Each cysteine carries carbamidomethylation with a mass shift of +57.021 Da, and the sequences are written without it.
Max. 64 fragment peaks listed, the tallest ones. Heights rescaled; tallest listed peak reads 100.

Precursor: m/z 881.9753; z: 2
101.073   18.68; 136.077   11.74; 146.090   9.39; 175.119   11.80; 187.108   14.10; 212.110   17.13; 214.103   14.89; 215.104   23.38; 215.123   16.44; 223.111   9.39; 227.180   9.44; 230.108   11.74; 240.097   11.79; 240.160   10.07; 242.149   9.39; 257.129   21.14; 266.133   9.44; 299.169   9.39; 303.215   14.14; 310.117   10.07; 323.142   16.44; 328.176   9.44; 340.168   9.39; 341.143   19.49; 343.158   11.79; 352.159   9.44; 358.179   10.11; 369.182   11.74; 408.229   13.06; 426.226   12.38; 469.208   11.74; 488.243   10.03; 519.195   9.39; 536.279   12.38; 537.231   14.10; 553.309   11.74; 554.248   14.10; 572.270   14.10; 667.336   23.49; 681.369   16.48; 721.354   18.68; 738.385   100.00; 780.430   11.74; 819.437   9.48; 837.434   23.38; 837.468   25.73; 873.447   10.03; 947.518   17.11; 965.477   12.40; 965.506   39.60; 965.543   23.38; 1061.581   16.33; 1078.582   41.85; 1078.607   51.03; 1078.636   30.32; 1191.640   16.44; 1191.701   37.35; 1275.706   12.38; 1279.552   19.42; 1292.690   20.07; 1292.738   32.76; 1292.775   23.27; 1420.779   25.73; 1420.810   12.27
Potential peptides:
- DVQQTILQVGQYSKR 99%
PTMs: none | Calculated mass: 1761.9373 Da | Bonds covered: 12 of 14 | Protein: ATP-dependent RNA helicase DDX4 (Ddx4, Q61496) | Residues whose order the peaks leave open: D1-V2, Y12-S13
What each peak is: 738.385 (y(6)), 1078.607 (y(9)), 965.506 (y(8)), 1191.701 (y(10)), 1292.738 (y(11)), 837.468 (y(7)), 1420.779 (y(12)), 667.336 (b(6)-18), 215.104 (b(2)), 721.354 (y(6)-17), 947.518 (y(8)-18), 681.369 (y(5)), 1061.581 (y(9)-17), 303.215 (y(2)), 187.108 (a(2)), 554.248 (b(5)-18), 572.270 (b(5)), 536.279 (y(4)-17), 1275.706 (y(11)-17), 175.119 (y(1)), 343.158 (b(3)), 136.077 (Y immonium), 553.309 (y(4)), 780.430 (b(7)-18), 873.447 (parent-17^2), 819.437 (y(7)-18), 242.149 (internal LQ)

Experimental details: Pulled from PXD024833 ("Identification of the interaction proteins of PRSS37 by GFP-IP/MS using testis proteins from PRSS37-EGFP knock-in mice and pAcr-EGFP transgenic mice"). Biological source: Mus musculus. Conditions of this sample: material: testis; genotype: PRSS37-EGFP knock-in heterozygous; extract: anti-GFP immunoprecipitation. The digesting enzyme was trypsin. Instrument = TripleTOF 5600.